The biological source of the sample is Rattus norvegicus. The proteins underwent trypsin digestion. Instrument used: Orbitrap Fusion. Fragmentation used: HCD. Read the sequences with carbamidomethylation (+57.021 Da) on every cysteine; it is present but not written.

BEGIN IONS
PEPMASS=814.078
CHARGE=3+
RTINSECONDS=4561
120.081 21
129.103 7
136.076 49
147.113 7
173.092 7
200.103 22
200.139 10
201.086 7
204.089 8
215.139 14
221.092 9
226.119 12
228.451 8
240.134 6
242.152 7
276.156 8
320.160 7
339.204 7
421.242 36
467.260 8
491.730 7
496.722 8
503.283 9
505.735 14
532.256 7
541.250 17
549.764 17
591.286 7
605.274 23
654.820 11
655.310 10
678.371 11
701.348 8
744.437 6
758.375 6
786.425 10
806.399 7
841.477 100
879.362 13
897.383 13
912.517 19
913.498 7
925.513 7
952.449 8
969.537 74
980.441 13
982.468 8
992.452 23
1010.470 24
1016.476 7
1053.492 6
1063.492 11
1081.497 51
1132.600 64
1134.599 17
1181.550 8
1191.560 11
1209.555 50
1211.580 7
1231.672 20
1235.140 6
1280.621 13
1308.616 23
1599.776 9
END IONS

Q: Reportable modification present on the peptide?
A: No, nothing to report.

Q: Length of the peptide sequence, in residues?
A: Number of residues: 21.

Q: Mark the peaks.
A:
  147.113 y1+ +K
  276.156 y2+ +E
  503.283 y4+ +QV
  744.437 y6+ +QL
  841.477 y7+ +P
  421.242 y7++
  912.517 y8+ +A
  969.537 y9+ +G
  1132.600 y10+ +Y
  1231.672 y11+ +V
  201.086 b2+ +EA
  897.383 b7+
  1010.470 b8+ +L
  505.735 b8++
  1081.497 b9+ +A
  541.250 b9++
  1209.555 b10+ +Q
  605.274 b10++
  1308.616 b11+ +V
  654.820 b11++
  1599.776 b14+ +YGA
  129.103 y1-H2O+
  879.362 b7-H2O+
  992.452 b8-H2O+
  496.722 b8-H2O++
  1063.492 b9-H2O+
  532.256 b9-H2O++
  1191.560 b10-H2O+
  173.092 a2+
  982.468 a8+
  200.103 int AQ
  221.092 int YG
  226.119 int PQ
  242.152 int QL
  320.160 int VYG
  339.204 int PQL
  467.260 int PQLQ
  120.081 imm(F)
  136.076 imm(Y)

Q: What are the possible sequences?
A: EAYDRDFLAQVYGAPQLQVEK (high)

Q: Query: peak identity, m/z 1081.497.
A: Peak at m/z 1081.497, assigned b9+: the first 9 residues (EAYDRDFLA), charge 1+.

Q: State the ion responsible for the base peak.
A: The m/z 841.477 peak is y7+, meaning the last 7 residues (PQLQVEK), charge 1+.